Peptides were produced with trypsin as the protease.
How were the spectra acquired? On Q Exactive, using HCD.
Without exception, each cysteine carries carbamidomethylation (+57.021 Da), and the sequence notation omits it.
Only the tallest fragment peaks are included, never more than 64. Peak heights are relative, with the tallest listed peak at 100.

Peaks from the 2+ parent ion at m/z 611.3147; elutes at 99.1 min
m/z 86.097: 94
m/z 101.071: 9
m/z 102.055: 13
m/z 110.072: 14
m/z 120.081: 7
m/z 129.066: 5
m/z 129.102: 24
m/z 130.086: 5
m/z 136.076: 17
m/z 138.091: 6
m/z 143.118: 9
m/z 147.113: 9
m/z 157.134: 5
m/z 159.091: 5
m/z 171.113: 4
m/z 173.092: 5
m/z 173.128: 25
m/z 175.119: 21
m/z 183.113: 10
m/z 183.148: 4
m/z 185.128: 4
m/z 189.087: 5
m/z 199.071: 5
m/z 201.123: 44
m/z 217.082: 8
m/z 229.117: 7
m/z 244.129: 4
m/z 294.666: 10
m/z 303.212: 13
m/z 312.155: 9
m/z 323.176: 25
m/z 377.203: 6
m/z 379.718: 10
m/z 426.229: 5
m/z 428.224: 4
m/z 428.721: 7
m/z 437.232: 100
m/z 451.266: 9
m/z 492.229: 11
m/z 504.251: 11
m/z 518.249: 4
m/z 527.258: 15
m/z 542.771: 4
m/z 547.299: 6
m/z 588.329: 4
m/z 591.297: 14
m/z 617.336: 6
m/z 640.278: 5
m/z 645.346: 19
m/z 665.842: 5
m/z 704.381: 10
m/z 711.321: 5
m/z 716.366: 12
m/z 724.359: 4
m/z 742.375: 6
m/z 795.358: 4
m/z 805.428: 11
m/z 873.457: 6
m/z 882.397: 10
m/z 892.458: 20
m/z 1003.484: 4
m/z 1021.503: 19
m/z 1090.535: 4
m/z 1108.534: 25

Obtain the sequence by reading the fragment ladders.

The precursor ion (m/z 611.3147, charge 2+) has a neutral mass of 1220.615 Da.

We read the y series from the C-terminus, starting from water plus a proton (19.018):
y1 147.113: +128.095 = K
y3 377.203: +230.090 = possibly E + T, or M + V (order not shown)
y4 492.229: +115.026 = D
y5 591.297: +99.068 = V
y6 704.381: +113.084 = L/I
y7 805.428: +101.047 = T
y8 892.458: +87.030 = S
y9 1021.503: +129.045 = E
y10 1108.534: +87.031 = S
Step from the last y ion to MH+: 113.09 = L/I

From a start of one proton (1.007), the b ions read from the N-terminal end:
b2 201.123: +200.116 = possibly L/I + S, or T + V (order not shown)
b ion 518.249: +317.126 = possibly M + W (order not shown)

Combined: LSESTLVD{230.090}K. These steps give only the mass of each gap. Read L as L or I.

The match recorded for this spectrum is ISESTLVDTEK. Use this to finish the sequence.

- TE: calculated 230.090, observed 230.090
Whole peptide: calculated 1220.614 Da, measured 1220.615.

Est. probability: 99%
Peak labels:
147.113: y1
377.203: y3
492.229: y4
591.297: y5
704.381: y6
805.428: y7
892.458: y8
1021.503: y9
1108.534: y10
201.123: b2
518.249: b5
129.102: y1-H2O
130.086: y1-NH3
1003.484: y9-H2O
183.113: b2-H2O
312.155: b3-H2O
173.128: a2
189.087: internal-ST
199.071: internal-SE-H2O
217.082: internal-SE
86.097: imm. L/I
102.055: imm. E